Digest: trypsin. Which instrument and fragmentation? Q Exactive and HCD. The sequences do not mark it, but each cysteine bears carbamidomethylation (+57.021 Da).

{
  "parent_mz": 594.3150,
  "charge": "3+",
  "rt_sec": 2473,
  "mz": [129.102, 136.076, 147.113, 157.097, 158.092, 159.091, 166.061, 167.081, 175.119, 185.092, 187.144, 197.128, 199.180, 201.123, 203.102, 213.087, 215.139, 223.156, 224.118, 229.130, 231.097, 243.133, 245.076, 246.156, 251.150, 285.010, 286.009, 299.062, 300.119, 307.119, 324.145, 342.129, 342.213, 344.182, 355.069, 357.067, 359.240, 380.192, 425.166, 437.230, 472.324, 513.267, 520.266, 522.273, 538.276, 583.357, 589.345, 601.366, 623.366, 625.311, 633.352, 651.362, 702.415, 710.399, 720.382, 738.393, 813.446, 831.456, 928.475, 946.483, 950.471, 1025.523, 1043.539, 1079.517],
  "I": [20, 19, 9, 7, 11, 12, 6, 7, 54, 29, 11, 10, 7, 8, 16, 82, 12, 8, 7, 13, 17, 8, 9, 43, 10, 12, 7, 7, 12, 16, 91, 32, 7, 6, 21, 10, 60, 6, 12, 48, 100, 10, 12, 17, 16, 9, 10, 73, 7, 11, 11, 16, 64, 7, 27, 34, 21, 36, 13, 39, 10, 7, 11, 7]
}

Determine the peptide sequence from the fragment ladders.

Precursor at m/z 594.3150 and 3+, hence neutral mass 1779.923 Da.

The y ions, taken from the C-terminus, build up from water plus a proton (19.018):
y1 175.119: +156.101 = R
y2 246.156: +71.037 = A
y3 359.240: +113.084 = L/I
y4 472.324: +113.084 = L/I
y5 601.366: +129.042 = E
y6 702.415: +101.049 = T
y7 831.456: +129.041 = E
y8 946.483: +115.027 = D
y9 1043.539: +97.056 = P
Gap from the last y ion to MH+: 737.39 = residues left unassigned

With a proton (1.007) as the starting point, the b ladder from the N-terminus reads:
b2 324.145: +323.138 = a gap that fits H + W (order open)
b3 437.230: +113.085 = L/I
b4 538.276: +101.046 = T
b5 651.362: +113.086 = L/I
b6 738.393: +87.031 = S
b8 950.471: +212.078 = a gap that fits D + P (order open)
b9 1079.517: +129.046 = E

These singly charged ions give only part of the sequence: (323.138 Da)LTLSPDETELLAR. L is written for L/I.

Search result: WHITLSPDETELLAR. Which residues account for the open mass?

323.138: WH, 323.138 by calculation
Whole peptide: calculated 1779.916 Da, measured 1779.923.

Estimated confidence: secure
What each peak is: 175.119 is y1, 246.156 is y2, 359.240 is y3, 472.324 is y4, 601.366 is y5, 702.415 is y6, 831.456 is y7, 946.483 is y8, 1043.539 is y9, 522.273 is y9^2+, 324.145 is b2, 437.230 is b3, 538.276 is b4, 651.362 is b5, 738.393 is b6, 950.471 is b8, 1079.517 is b9, 158.092 is y1-17, 229.130 is y2-17, 342.213 is y3-17, 583.357 is y5-18, 813.446 is y7-18, 928.475 is y8-18, 1025.523 is y9-18, 513.267 is y9-18^2+, 520.266 is b4-18, 633.352 is b5-18, 720.382 is b6-18, 623.366 is a5, 710.399 is a6, 157.097 is int SP-28, 167.081 is int SP-18, 185.092 is int SP, 187.144 is int IT-28, 197.128 is int IT-18, 201.123 is int LS, 203.102 is int ET-28, 213.087 is int PD, 215.139 is int IT, 223.156 is int HI-28, 231.097 is int ET, 243.133 is int EL, 245.076 is int DE, 251.150 is int HI, 300.119 is int SPD, 342.129 is int PDE, 344.182 is int TEL, 159.091 is W immonium